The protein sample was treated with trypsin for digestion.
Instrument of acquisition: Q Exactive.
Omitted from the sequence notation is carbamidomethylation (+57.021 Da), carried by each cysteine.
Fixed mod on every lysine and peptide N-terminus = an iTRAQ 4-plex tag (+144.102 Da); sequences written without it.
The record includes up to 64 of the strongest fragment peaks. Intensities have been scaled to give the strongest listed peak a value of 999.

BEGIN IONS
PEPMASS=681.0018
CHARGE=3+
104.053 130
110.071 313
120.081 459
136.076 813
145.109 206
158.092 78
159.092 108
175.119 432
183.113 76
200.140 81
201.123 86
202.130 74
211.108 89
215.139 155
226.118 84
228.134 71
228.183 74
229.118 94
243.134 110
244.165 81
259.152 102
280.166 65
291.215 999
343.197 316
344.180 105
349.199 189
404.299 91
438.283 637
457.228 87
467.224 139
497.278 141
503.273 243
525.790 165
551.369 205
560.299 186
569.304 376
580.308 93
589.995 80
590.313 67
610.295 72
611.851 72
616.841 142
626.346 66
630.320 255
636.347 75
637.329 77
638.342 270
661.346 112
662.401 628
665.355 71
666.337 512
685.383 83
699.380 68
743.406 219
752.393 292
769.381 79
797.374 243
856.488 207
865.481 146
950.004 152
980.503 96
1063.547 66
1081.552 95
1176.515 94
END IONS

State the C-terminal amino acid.
That is arginine (R).

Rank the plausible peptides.
GFPGYMYTDLATIYER
Reliability: 99%
Runners-up: none

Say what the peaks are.
y1 (175.119), y3 (467.224), y4 (580.308), y6 (752.393), y7 (865.481), y8 (980.503), y9 (1081.552), b1 (202.130), b2 (349.199), b4 (503.273), b5 (666.337), b6 (797.374), b9 (1176.515), y1-NH3 (158.092), y9-H2O (1063.547), a5 (638.342), a6 (769.381), Imm-M (104.053), Imm-F (120.081), Imm-Y (136.076), cleaved tag (145.109)

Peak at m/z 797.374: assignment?
The peak at m/z 797.374 belongs to b6, i.e. the first 6 residues (GFPGYM), charge 1+.